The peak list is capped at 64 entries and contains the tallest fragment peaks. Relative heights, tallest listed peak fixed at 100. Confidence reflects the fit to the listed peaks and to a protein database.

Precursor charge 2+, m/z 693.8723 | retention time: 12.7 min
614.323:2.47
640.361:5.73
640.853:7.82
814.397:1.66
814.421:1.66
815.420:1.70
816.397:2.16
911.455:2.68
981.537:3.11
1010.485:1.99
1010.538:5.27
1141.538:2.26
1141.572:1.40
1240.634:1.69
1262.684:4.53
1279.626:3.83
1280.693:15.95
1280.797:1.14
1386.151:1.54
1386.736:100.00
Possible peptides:
1. RAVE[Carbamidomethyl]TEAPVMVK (very low, 20%)
2. [Carbamidomethyl]-RAVETEAPVMVK (very low, 10%)
The site of the modification is ambiguous.
Measured neutral mass: 1385.730 Da
Labelled peaks (best match):
* 614.323 = b5
* 814.397 = b7
* 911.455 = b8
* 1010.538 = b9
* 1141.572 = b10
* 1240.634 = b11
* 1386.736 = prec

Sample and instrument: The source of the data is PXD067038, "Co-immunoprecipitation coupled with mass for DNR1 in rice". Source species: Oryza sativa. The peptides come from proteins digested with trypsin. Fragmentation by CID; spectra measured on autoflex.